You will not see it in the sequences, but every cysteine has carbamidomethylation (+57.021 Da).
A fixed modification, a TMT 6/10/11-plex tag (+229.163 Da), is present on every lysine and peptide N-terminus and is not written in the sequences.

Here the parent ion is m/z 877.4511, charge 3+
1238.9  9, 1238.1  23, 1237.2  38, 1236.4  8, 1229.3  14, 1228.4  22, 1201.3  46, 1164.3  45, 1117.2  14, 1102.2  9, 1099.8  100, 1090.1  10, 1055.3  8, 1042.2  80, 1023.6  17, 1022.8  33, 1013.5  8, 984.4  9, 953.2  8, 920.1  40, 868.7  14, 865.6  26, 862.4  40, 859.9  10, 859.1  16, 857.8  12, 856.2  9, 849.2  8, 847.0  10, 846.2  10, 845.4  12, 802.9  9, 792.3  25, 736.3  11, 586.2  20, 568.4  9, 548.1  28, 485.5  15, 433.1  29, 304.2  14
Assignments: {"304.2": "y2", "433.1": "y3", "485.5": "b3", "548.1": "y4", "568.4": "b4-18", "586.2": "b4", "792.3": "y6", "862.4": "b13^2", "865.6": "a7", "920.1": "b14^2", "984.4": "b15^2", "1022.8": "y16^2", "1042.2": "b16^2", "1099.8": "b17^2", "1117.2": "y18^2", "1164.3": "b18^2"}
Candidates:
  PASTPPIMASAIKDEDDEER: high, 99%
Molecular formula: C106[13C]8H186N26[15N]2O40S | Calculated monoisotopic mass: 2629.3311 Da | Mass error: +0.1 ppm | Share of listed intensity explained: 61% | Organism: Mus musculus | Observed mass: 2629.331 Da | Residues the ladder does not order: P1-A2, P5-K13, E19-R20

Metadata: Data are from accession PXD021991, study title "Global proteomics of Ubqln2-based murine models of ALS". The study's record names Homo sapiens and Mus musculus. Recorded for this sample: material: hippocampus; tmt channels: Ubqln2 knockout and wild type littermates mixed; method: TMT10-plex SPS-MS3, Orbitrap Fusion; fraction: 2. Digestion of the proteins employed trypsin. Fragmentation mode: CID. Fragment tolerance: 0.5 m/z.